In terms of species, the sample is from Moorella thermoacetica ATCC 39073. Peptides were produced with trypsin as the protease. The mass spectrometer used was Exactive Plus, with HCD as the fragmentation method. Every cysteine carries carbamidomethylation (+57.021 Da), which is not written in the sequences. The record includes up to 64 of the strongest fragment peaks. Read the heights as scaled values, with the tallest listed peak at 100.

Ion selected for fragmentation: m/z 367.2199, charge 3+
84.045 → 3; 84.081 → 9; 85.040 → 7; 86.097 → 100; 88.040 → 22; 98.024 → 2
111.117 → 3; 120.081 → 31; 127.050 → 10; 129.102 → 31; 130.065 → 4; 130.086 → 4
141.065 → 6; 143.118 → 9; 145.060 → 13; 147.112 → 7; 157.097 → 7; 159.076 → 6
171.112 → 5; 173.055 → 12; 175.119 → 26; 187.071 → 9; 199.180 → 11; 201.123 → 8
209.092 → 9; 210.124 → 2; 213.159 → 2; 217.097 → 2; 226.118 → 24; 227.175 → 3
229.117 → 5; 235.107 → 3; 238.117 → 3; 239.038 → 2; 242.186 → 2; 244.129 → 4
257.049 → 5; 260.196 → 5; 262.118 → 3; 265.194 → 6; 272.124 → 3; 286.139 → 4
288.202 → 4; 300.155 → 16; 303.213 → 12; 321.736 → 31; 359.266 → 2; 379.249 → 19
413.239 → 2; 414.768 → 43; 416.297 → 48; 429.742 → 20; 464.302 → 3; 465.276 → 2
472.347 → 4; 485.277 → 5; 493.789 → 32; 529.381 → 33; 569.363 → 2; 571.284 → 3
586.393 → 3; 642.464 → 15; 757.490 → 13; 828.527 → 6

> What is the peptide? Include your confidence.
DGVADLIIKR
Match confidence: high, 99%

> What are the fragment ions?
y1 (175.119), y2 (303.213), y3 (416.297), y4 (529.381), y4 2+ (265.194), y5 (642.464), y5 2+ (321.736), y6 (757.490), y6 2+ (379.249), y7 (828.527), y7 2+ (414.768), y8 2+ (464.302), b2 (173.055), b3 (272.124), a1 (88.040), a2 (145.060), a3 (244.129), GV-CO internal (129.102), VA-CO internal (143.118), GV internal (157.097), AD-CO internal (159.076), VA internal (171.112), AD internal (187.071), LI-CO internal (199.180), DL-CO internal (201.123), LI internal (227.175), DL internal (229.117), IK internal (242.186), VAD internal (286.139), ADL internal (300.155), ADLI internal (413.239), K-NH3 immonium (84.081), L/I immonium (86.097)